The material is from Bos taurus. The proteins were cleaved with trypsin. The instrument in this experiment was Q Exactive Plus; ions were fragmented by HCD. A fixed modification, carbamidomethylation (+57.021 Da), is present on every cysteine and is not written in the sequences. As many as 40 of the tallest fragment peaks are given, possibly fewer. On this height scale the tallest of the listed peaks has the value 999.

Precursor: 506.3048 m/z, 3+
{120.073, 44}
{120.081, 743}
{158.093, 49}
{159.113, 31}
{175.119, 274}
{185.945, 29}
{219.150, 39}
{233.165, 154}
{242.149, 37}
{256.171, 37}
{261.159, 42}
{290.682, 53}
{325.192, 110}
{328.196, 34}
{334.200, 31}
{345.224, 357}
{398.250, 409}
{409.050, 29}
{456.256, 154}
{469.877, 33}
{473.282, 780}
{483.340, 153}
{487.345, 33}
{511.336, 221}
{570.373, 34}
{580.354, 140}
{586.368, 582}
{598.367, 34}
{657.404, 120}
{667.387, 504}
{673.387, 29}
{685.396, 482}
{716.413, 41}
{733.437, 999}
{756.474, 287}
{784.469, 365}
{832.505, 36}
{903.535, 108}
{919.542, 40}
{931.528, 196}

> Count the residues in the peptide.
Length: 14 residues.

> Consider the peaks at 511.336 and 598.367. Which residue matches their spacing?
Peak-to-peak difference 87.031; matches serine (S), residue mass 87.032.

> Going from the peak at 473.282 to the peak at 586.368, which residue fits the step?
The difference is 113.086, which corresponds to leucine or isoleucine (L/I), residue mass 113.084.

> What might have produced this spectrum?
RALGISSVFLQGLR [confident]

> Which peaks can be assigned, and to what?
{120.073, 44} unassigned
{120.081, 743} Imm-F
{158.093, 49} y1-NH3+
{159.113, 31} unassigned
{175.119, 274} y1+
{185.945, 29} unassigned
{219.150, 39} unassigned
{233.165, 154} int. FL-CO
{242.149, 37} int. LQ
{256.171, 37} b5++
{261.159, 42} int. FL
{290.682, 53} b6-H2O++
{325.192, 110} unassigned
{328.196, 34} y3-NH3+
{334.200, 31} b7-H2O++
{345.224, 357} y3+
{398.250, 409} b4+
{409.050, 29} unassigned
{456.256, 154} y4-NH3+
{469.877, 33} unassigned
{473.282, 780} y4+
{483.340, 153} a5+
{487.345, 33} unassigned
{511.336, 221} b5+
{570.373, 34} a6+
{580.354, 140} b6-H2O+
{586.368, 582} y5+
{598.367, 34} b6+
{657.404, 120} a7+
{667.387, 504} b7-H2O+
{673.387, 29} unassigned
{685.396, 482} b7+
{716.413, 41} y6-NH3+
{733.437, 999} y6+
{756.474, 287} a8+
{784.469, 365} b8+
{832.505, 36} y7+
{903.535, 108} a9+
{919.542, 40} y8+
{931.528, 196} b9+

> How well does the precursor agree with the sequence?
The theoretical m/z is 506.3035, which gives an error of +2.6 ppm.

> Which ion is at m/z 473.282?
That peak, m/z 473.282, is y4+: the last 4 residues (QGLR), charge 1+.